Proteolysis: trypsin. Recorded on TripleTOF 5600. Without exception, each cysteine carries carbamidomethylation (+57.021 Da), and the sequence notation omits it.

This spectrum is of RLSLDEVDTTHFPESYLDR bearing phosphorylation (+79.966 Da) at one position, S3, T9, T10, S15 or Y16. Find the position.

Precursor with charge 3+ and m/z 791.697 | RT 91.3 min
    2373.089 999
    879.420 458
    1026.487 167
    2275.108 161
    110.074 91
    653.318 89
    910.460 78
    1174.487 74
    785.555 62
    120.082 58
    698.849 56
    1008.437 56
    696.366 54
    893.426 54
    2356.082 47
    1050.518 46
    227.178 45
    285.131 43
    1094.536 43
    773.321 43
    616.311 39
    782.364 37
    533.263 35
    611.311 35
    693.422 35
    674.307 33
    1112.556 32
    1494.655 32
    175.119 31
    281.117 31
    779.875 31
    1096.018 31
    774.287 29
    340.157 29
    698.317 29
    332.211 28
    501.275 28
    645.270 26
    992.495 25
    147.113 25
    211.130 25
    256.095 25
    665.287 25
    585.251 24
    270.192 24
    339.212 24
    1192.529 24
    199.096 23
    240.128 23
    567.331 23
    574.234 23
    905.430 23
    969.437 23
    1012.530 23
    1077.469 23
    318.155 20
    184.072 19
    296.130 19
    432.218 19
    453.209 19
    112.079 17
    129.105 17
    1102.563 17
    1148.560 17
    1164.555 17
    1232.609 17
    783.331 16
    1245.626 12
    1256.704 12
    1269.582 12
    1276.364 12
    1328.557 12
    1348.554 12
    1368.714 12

The modification is located at S3, i.e. RLS[Phospho]LDEVDTTHFPESYLDR. Judged by b(7) at 893.426 and b(8) at 1008.437, the fit is to S3 and not to T9. b(7) at 893.426 and b(8) at 1008.437: consistent with S3, not with T10. Modification at S3 explains y(5) at 653.318, y(7) at 879.420 and y(8) at 1026.487; modification at S15 does not.

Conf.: 99%
Fragment ions:
175.119 → y(1)
653.318 → y(5)
782.364 → y(6)
879.420 → y(7)
1026.487 → y(8)
270.192 → b(2)
893.426 → b(7)
1008.437 → b(8)
674.307 → b(11) 2+
1494.655 → b(12)
318.155 → y(5)-H2O 2+
339.212 → b(3)-H3PO4
567.331 → b(5)-H3PO4
696.366 → b(6)-H3PO4
910.460 → b(8)-H3PO4
1112.556 → b(10)-H3PO4
1192.529 → b(10)-H2O
665.287 → b(11)-H2O 2+
698.849 → b(12)-H3PO4 2+
110.074 → H immonium
120.082 → F immonium